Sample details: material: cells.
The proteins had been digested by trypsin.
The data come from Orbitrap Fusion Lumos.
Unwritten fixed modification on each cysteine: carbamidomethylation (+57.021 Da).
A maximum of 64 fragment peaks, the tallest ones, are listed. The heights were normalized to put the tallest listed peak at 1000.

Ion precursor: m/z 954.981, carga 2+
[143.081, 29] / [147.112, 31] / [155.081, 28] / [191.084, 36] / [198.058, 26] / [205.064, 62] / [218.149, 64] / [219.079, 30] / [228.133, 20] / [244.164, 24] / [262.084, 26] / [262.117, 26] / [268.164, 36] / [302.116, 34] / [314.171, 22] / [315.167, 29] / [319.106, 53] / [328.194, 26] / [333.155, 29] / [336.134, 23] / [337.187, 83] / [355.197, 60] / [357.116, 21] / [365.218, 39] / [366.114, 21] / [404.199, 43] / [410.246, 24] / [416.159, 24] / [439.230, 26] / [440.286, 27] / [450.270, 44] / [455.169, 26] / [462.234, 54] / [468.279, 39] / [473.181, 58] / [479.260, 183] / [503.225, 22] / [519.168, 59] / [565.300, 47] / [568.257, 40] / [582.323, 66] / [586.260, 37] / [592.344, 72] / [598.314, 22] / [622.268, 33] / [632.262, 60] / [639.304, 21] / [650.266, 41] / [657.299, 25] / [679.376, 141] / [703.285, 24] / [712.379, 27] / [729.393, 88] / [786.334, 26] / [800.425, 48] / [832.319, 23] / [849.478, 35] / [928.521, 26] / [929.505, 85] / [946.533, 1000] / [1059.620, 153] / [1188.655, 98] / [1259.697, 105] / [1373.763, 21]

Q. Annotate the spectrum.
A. 147.11 [y1], 155.08 [internal-PG], 191.08 [a2], 205.06 [internal-M[+15.9949]G], 218.15 [y2], 219.08 [b2], 228.13 [internal-IN], 262.08 [internal-M[+15.9949]GG], 262.12 [internal-NF], 268.16 [internal-IPG], 302.12 [b3-64], 314.17 [internal-LAE], 315.17 [internal-SIN], 319.11 [internal-M[+15.9949]GGG], 333.16 [internal-NFA], 355.20 [internal-PGLS], 365.22 [y3], 366.11 [b3], 416.16 [b5-64], 462.23 [y4-17], 468.28 [internal-PGLSI], 473.18 [b6-64], 479.26 [y4], 519.17 [b6-18], 582.32 [internal-PGLSIN], 586.26 [b7-64], 592.34 [y5], 622.27 [a7], 650.27 [b7], 657.30 [b8-64], 679.38 [y6], 703.29 [b8-18], 849.48 [y8], 928.52 [y9-18], 929.51 [y9-17], 946.53 [y9], 1059.62 [y10], 1188.66 [y11], 1259.70 [y12]

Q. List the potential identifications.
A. SMM[+15.9949]GGGLAEIPGLSINFAK (prob. 90%); SM[+15.9949]MGGGLAEIPGLSINFAK (prob. 5%)

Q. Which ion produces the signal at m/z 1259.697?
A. The peak at m/z 1259.697 is assigned to y12, which represents the last 12 residues (AEIPGLSINFAK), charge 1+.

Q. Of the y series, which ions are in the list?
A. y1, y2, y3, y4, y5, y6, y8, y9, y10, y11 and y12.

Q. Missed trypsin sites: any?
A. Zero missed sites.